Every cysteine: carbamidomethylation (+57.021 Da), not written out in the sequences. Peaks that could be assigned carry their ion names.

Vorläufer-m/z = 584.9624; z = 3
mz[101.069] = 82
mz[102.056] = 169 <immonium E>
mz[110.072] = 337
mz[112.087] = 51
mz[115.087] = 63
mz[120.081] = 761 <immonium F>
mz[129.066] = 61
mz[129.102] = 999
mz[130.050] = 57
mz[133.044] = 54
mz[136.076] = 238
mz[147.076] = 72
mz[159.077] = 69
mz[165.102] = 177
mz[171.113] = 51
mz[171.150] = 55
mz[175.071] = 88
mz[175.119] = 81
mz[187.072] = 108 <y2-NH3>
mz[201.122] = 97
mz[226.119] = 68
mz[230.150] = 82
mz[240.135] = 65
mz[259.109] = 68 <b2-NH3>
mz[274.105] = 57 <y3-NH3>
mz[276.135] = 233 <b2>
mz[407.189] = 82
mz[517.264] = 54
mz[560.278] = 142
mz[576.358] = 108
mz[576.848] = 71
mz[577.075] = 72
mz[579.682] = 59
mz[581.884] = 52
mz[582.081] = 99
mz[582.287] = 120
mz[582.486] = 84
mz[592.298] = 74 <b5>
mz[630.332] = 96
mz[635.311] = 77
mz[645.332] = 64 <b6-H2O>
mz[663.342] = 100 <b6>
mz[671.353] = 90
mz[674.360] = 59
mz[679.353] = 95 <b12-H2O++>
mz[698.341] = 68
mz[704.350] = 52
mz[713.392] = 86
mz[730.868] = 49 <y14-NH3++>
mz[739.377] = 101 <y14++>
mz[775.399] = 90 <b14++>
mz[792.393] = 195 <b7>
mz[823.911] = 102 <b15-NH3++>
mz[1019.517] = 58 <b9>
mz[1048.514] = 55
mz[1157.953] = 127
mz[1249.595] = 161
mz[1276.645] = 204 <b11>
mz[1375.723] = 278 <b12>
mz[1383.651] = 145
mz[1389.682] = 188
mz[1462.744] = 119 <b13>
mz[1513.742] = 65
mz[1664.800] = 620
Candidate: FQTKSAELNKEVSSNA - 99%
PTMs: none
Mass error: -2.1 ppm
Explained intensity: 34%
Protein match: Keratin, type I cytoskeletal 13 (Krt13, P08730)
Precursor neutral mass: 1751.865 Da
Stretches of unproven order: F1-Q2, T3-S5, L8-N9, K10-E11, N15-A16

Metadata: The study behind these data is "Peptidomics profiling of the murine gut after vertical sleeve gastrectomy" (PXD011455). Source organism: Mus musculus. Experimental condition: extract: 80% acetonitrile supernatant, HLB solid phase extraction, reduced and alkylated peptides. No enzymatic digestion preceded the measurement of these peptides. Instrument for these spectra: Q Exactive.